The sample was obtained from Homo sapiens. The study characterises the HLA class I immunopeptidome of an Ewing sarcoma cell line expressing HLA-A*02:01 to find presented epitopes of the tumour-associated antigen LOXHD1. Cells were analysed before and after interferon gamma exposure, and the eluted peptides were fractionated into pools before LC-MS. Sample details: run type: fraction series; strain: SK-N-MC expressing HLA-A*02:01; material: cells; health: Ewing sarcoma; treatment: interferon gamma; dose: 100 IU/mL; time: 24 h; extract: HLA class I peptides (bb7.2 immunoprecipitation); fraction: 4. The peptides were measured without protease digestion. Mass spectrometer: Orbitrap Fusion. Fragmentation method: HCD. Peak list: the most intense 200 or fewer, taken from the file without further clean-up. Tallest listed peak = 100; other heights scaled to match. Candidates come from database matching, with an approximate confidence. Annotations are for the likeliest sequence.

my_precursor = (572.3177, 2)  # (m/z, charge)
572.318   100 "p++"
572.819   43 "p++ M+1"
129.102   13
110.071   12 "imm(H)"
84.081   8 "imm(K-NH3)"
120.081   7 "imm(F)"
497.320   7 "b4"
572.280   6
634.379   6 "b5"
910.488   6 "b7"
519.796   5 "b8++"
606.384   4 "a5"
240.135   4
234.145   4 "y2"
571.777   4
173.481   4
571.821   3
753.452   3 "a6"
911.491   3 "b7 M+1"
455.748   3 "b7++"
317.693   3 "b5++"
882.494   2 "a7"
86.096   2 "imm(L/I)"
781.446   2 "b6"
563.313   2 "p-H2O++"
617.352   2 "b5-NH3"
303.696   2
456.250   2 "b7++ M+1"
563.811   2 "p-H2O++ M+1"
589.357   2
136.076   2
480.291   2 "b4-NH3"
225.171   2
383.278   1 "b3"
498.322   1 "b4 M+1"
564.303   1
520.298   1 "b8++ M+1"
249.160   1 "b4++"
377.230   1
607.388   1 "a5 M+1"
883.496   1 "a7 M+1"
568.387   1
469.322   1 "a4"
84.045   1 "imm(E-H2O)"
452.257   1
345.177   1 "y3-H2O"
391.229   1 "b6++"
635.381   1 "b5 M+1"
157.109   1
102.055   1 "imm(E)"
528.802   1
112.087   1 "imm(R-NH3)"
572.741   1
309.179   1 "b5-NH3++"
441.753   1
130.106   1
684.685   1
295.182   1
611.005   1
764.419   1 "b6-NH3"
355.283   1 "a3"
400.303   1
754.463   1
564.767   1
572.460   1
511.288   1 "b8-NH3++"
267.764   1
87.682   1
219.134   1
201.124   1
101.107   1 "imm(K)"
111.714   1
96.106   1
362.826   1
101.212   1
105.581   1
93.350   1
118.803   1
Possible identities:
#1 RLINHFEKS	99%
Formula: C51H82N16O14 | Calculated monoisotopic mass: 1142.6196 Da | Mass error: +1.1 ppm | Matched intensity: 80% | Cleavages seen: 6 of 8 | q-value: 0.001 | Protein's organism: Homo sapiens | Measured neutral mass: 1142.621 Da